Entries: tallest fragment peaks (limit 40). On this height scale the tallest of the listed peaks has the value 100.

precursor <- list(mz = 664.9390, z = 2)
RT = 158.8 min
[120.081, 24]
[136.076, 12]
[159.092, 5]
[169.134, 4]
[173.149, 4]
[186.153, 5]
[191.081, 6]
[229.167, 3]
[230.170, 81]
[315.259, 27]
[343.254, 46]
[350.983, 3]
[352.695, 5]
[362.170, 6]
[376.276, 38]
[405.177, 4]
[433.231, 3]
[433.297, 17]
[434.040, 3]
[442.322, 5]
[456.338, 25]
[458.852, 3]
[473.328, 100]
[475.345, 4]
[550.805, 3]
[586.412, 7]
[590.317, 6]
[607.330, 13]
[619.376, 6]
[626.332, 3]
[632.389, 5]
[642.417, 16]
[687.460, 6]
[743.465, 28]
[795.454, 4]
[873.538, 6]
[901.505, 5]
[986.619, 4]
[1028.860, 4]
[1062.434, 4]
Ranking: {"[TMT6plex]-LLWTIPK[TMT6plex]": "near certain, 99%"}
PTMs: a TMT 6/10/11-plex tag on the N-terminus and a TMT 6/10/11-plex tag on K7
Error: +0.1 ppm
Protein's organism: Homo sapiens
Measured neutral mass: 1327.863 Da
Peak assignments: 159.092 [immonium W]; 230.170 [intact tag]; 315.259 [a1]; 343.254 [b1]; 376.276 [y1]; 456.338 [b2]; 473.328 [y2]; 586.412 [y3]; 642.417 [b3]; 687.460 [y4]; 743.465 [b4]; 873.538 [y5]; 986.619 [y6]

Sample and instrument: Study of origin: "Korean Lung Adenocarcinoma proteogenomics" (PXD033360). In terms of species, the sample is from Homo sapiens. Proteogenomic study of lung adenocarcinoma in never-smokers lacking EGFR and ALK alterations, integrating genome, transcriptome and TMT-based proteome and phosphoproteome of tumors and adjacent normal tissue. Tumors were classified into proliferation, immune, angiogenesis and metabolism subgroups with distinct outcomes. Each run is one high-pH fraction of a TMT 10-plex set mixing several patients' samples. Sample conditions: material: lung tissue; clinical group: never-smoker lung adenocarcinoma without EGFR or ALK alteration; extract: tryptic peptides, high-pH reversed-phase fraction, global proteome; fraction: 12. Proteolytic enzyme: trypsin. Recorded with HCD fragmentation (instrument: Q Exactive).